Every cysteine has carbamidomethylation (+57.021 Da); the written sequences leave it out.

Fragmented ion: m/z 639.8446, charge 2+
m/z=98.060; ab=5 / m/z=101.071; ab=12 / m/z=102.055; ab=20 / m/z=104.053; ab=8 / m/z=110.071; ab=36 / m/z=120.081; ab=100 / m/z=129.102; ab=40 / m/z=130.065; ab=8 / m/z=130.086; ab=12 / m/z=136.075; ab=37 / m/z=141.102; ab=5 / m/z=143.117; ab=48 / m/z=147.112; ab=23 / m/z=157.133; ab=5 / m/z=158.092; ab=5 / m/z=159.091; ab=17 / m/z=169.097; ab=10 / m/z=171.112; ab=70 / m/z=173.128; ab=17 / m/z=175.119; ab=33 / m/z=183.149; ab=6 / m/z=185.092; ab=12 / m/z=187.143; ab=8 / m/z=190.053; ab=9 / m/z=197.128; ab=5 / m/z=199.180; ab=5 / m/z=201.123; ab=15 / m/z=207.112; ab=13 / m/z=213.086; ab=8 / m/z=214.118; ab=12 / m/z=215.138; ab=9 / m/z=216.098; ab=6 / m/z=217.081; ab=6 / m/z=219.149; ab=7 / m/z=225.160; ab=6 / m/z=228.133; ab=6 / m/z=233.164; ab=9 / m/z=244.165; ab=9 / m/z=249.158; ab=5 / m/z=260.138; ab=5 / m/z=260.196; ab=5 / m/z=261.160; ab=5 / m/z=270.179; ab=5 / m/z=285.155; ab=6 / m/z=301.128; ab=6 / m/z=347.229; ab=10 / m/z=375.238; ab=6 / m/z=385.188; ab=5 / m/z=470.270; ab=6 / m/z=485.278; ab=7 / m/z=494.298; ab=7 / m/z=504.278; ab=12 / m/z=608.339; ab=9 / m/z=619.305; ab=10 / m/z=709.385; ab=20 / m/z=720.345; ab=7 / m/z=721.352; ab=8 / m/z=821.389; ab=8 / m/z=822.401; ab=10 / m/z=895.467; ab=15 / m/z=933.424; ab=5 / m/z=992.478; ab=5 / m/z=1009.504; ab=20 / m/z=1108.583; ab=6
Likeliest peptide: VAVNWTNFSLK (prob. 0.99)
Elemental formula: C60H91N15O16
Calculated mass: 1277.6768 Da
Precursor error: -1.7 ppm
Cleavages seen: 9 of 10
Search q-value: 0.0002
From protein: Protein FAM193B (FAM193B, Q96PV7)
Residues: 884-894
Organism: Homo sapiens
Neutral mass: 1277.675 Da
Labelled peaks: 120.08 [imm F], 129.10 [y1-H2O], 130.09 [y1-NH3], 143.12 [a2], 147.11 [y1], 159.09 [imm W], 171.11 [b2], 173.13 [internal SL-CO], 201.12 [internal SL], 214.12 [internal VN], 216.10 [internal TN], 260.20 [y2], 270.18 [b3], 285.16 [internal AVN], 301.13 [internal NW], 347.23 [y3], 494.30 [y4], 608.34 [y5], 709.39 [y6], 895.47 [y7], 992.48 [y8-NH3], 1009.50 [y8], 1108.58 [y9]

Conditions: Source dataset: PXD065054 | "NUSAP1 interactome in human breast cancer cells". The sample material stems from Homo sapiens. Recorded for this sample: strain: MDA-MB-231; material: cell lysate; genotype: stable Flag-NUSAP1 expression; health: triple-negative breast cancer; treatment: MG132; dose: 10 µM; time: 6 h; extract: anti-Flag immunoprecipitation. Digestion enzyme: trypsin. The spectra come from Q Exactive HF, and fragmentation was by HCD.